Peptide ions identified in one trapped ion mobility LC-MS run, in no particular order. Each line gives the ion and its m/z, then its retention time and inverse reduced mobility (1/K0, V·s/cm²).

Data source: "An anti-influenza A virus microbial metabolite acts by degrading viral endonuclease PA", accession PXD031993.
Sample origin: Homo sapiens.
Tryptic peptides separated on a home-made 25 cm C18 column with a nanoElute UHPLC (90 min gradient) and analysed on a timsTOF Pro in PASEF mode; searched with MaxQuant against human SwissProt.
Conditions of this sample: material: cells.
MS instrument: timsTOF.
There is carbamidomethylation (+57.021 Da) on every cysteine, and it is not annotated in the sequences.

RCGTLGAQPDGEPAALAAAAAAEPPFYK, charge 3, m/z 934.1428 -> 1/K0 1.011, RT 62.8 min
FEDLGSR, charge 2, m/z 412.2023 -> 1/K0 0.776, RT 15.9 min
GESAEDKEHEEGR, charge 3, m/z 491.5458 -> 1/K0 0.800, RT 4.9 min
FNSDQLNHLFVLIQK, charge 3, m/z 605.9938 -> 1/K0 0.863, RT 75.1 min
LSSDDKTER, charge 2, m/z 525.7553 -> 1/K0 0.863, RT 5.3 min
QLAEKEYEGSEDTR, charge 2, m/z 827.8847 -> 1/K0 1.073, RT 9.5 min
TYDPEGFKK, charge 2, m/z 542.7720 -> 1/K0 0.875, RT 12.8 min
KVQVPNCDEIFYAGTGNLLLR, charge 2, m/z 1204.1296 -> 1/K0 1.302, RT 69.6 min
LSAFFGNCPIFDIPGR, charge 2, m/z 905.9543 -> 1/K0 1.118, RT 81.3 min
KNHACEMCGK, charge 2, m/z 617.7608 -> 1/K0 0.912, RT 2.4 min
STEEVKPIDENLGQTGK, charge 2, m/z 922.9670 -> 1/K0 1.123, RT 23.3 min
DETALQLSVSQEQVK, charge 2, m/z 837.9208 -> 1/K0 1.079, RT 42.7 min
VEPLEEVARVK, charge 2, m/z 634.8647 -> 1/K0 0.963, RT 59.6 min
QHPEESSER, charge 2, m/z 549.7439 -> 1/K0 0.852, RT 1.5 min
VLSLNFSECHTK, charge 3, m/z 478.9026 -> 1/K0 0.799, RT 36.4 min
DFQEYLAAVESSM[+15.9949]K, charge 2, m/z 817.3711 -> 1/K0 1.068, RT 64.5 min
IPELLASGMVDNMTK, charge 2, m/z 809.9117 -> 1/K0 1.089, RT 65.7 min
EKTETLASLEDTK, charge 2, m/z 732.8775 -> 1/K0 1.019, RT 24.4 min
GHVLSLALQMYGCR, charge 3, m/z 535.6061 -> 1/K0 0.820, RT 54.1 min
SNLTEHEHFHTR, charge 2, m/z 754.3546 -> 1/K0 1.031, RT 7.4 min
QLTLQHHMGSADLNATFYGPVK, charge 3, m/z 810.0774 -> 1/K0 0.957, RT 46.0 min
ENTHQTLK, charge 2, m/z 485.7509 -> 1/K0 0.818, RT 5.7 min
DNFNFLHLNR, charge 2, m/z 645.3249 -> 1/K0 0.966, RT 53.8 min
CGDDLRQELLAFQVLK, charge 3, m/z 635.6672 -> 1/K0 0.906, RT 76.1 min
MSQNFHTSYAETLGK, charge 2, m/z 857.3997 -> 1/K0 1.103, RT 7.4 min
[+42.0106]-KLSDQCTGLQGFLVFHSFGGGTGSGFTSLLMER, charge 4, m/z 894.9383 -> 1/K0 0.950, RT 83.3 min
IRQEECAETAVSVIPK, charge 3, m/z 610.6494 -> 1/K0 0.905, RT 33.9 min
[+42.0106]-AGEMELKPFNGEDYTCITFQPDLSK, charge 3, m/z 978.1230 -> 1/K0 1.041, RT 73.8 min